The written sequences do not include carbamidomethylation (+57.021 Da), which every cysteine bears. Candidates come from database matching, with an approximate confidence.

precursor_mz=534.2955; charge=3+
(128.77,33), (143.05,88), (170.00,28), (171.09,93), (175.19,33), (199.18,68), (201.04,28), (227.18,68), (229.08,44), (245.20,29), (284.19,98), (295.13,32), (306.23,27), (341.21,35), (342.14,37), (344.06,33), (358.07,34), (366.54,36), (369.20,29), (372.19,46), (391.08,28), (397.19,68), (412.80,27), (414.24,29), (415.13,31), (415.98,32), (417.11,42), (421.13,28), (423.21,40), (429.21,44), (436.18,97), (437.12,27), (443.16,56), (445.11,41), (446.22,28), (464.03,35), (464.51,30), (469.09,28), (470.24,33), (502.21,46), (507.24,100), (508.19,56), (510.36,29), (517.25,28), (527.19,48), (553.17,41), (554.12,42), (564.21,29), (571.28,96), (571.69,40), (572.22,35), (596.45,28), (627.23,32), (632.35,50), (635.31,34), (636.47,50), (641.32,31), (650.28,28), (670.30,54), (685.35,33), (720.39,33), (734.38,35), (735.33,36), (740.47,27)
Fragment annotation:
y1: 175.19
y4: 436.18
y5: 507.24
y6: 635.31
y7: 734.38
b2: 171.09
b3: 284.19
b4: 397.19
b5: 510.36
b13 2+: 685.35
y12-H2O 2+: 650.28
y4 M+1: 437.12
Best match: GILLILDEVQAGM(+15.99)GR (prob. 99%)
PTMs: oxidation on M13
Molecular formula: C69H121N19O22S
Share of listed intensity explained: 25%
Backbone bonds with an ion: 10 of 14
Protein match: Acetylornithine aminotransferase (argD, Q111I1)
Protein positions: 238-252
Organism: Trichodesmium erythraeum

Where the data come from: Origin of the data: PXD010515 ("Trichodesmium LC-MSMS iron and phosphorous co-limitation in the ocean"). organism=Trichodesmium erythraeum IMS101. Protease for the digest: trypsin. MS instrument: Orbitrap Fusion. Expect fragment mass errors of up to 0.5 m/z.